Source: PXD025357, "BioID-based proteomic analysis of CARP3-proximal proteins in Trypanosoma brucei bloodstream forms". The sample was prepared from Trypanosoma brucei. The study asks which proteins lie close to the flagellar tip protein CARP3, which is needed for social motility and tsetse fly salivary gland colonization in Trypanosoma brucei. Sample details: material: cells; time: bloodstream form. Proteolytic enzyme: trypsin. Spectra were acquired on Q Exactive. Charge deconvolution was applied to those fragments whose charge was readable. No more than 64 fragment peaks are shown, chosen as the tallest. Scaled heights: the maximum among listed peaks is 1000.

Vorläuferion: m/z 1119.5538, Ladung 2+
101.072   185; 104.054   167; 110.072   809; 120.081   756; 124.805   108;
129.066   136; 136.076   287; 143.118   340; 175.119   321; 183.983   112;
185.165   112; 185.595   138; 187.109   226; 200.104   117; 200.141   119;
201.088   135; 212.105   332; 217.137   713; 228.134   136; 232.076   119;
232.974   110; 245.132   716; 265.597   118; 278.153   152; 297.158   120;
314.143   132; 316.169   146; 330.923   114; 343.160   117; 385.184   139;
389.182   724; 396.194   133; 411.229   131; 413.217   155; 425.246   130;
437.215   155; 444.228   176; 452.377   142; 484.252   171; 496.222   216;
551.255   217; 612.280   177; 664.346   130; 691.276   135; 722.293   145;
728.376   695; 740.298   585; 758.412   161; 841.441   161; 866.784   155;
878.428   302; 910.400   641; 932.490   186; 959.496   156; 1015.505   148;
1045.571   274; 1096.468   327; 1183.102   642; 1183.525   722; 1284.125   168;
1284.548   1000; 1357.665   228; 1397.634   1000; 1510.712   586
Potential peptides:
- MIAAGANVILTSWGIEDSMMK 0.99
Modified residues: none
Mass error: +1.6 ppm
Backbone bonds with an ion: 12 of 20
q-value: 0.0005
Protein match: T-complex protein 1 subunit alpha (Tb11.01.8510, Q381B0)
Organism: Trypanosoma brucei
Residues the ladder does not order: M1-I2, A4-G5, A6-V8, G14-I15, E16-D17, S18-M19, M20-K21
Assigned peaks:
1397.634  y12
1284.548  y11
1183.525  y10
245.132  b2
217.137  a2
728.376  b8
910.400  y8
1510.712  y13
740.298  y6
1096.468  y9
496.222  y4
101.072  internal AG-CO
612.280  b7-NH3
444.228  b5
104.054  immonium M
278.153  y2
316.169  b3
722.293  y6-H2O
129.066  internal AG
314.143  internal AGAN
200.104  internal AAG